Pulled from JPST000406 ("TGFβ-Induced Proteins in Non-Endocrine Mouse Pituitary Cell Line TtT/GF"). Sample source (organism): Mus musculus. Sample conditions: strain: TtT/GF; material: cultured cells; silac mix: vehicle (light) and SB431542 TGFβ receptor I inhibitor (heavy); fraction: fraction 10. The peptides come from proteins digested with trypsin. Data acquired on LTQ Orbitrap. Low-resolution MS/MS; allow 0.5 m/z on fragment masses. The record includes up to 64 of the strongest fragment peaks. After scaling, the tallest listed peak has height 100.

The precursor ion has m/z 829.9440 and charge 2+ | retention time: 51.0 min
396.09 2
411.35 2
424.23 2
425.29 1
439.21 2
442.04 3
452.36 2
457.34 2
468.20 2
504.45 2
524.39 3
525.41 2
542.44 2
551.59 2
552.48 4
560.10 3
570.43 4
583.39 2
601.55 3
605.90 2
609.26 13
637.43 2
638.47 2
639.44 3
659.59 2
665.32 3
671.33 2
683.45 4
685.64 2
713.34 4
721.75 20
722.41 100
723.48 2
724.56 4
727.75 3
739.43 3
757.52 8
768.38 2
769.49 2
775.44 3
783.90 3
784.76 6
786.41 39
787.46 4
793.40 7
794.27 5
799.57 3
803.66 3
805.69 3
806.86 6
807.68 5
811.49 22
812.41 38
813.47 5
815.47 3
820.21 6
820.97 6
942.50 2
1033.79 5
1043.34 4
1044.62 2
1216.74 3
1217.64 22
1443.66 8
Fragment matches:
ion	m/z
b4	442.04
b6-NH3	609.26
y5	637.43
y13++	722.41
y6	724.56
y14++	786.41
parent-H2O++	820.97
y9	1033.79
y11	1217.64
y13	1443.66
Interpretation: SQPEPSPVLSQLSQR(+6) - near certain
PTMs: a heavy SILAC label on R15; Elemental formula: C64[13C]6H117N21O25; Error: +0.2 ppm; Explained intensity: 46%; Backbone bonds with an ion: 6 of 14; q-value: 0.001; From protein: Ubiquitin-associated protein 2 (Ubap2, Q91VX2); Observed mass: 1657.873 Da